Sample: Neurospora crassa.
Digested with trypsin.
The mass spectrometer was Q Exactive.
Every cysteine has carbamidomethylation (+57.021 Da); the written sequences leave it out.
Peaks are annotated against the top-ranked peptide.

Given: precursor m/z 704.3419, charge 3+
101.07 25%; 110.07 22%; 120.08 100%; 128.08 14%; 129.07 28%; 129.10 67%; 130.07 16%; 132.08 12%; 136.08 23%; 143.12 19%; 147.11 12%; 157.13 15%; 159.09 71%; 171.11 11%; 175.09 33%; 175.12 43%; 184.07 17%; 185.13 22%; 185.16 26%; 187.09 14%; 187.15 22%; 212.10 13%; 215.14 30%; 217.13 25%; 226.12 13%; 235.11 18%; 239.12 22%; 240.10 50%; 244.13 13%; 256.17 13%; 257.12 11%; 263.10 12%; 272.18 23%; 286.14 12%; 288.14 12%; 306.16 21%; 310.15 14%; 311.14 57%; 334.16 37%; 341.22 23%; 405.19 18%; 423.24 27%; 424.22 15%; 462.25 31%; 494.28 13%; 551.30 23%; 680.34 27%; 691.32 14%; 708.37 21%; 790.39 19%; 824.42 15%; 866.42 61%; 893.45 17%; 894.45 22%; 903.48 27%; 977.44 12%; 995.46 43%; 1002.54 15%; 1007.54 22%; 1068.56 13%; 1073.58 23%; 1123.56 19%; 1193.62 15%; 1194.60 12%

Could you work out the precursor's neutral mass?
Using (m/z − 1.00728) × 3, the mass is 2110.004 Da.

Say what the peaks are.
y1 (175.12) | y3 (423.24) | y4 (551.30) | y5 (680.34) | y6 (866.42) | y7 (995.46) | y8 (1123.56) | b2 (257.12) | y7-H2O (977.44) | b2-H2O (239.12) | b2-NH3 (240.10) | b3-H2O (310.15) | b3-NH3 (311.14) | b4-NH3 (424.22) | b5-H2O (494.28) | b7-H2O (708.37) | a1 (101.07) | int. AV-CO (143.12) | int. AL-CO (157.13) | int. AV (171.11) | int. AL (185.13) | int. DF-CO (235.11) | int. DK (244.13) | int. ALA (256.17) | int. DF (263.10) | int. AVD (286.14) | imm. F (120.08) | imm. W (159.09)

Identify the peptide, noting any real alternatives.
QQALAVDFDKEWEQTFR
Certainty: 0.99

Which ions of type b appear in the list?
b2.

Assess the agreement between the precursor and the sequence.
Calculation gives m/z 704.3446, hence an error of -3.8 ppm.

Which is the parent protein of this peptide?
Short chain dehydrogenase/reductase (mig-10, V5ILX9), residues 147 to 163.

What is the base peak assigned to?
The ion imm. F accounts for m/z 120.08: the immonium ion of phenylalanine.